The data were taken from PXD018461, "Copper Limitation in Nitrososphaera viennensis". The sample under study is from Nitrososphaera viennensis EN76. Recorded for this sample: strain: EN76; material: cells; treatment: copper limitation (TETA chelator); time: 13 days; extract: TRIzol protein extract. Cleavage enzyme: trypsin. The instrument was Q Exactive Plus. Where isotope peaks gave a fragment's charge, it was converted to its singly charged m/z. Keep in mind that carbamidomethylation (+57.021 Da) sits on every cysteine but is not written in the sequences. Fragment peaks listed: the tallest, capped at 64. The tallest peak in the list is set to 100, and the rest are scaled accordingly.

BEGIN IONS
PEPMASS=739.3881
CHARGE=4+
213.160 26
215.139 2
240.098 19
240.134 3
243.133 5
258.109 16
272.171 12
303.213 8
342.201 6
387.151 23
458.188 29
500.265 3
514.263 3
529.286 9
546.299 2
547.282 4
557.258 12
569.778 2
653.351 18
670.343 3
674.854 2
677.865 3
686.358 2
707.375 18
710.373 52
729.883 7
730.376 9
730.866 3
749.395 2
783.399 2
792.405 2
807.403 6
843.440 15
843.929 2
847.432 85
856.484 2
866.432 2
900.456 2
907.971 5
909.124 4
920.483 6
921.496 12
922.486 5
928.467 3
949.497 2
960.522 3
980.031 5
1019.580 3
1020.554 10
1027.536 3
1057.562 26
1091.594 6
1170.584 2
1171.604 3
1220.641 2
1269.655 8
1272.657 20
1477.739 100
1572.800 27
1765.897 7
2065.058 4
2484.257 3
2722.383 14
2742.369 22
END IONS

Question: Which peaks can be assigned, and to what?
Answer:
  272.171 y2
  653.351 y5
  710.373 y6
  847.432 y7
  960.522 y8
  1057.562 y9
  529.286 y9²⁺
  1171.604 y10
  1272.657 y11
  686.358 y12²⁺
  729.883 y13²⁺
  1572.800 y14
  843.440 y15²⁺
  907.971 y16²⁺
  2065.058 y18
  2742.369 y23
  213.160 b2
  342.201 b3
  514.263 b8²⁺
  1269.655 b10
  792.405 b13²⁺
  783.399 b13-H2O²⁺
  1765.897 b15-H2O
  215.139 int. IE-CO
  240.098 int. EQ-H2O
  243.133 int. IE
  258.109 int. EQ

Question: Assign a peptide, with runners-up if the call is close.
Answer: VIEQYKEHLEINSVTNPIHGPFHPR (confident, 99%)

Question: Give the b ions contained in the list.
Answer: b2, b3, b8, b10 and b13.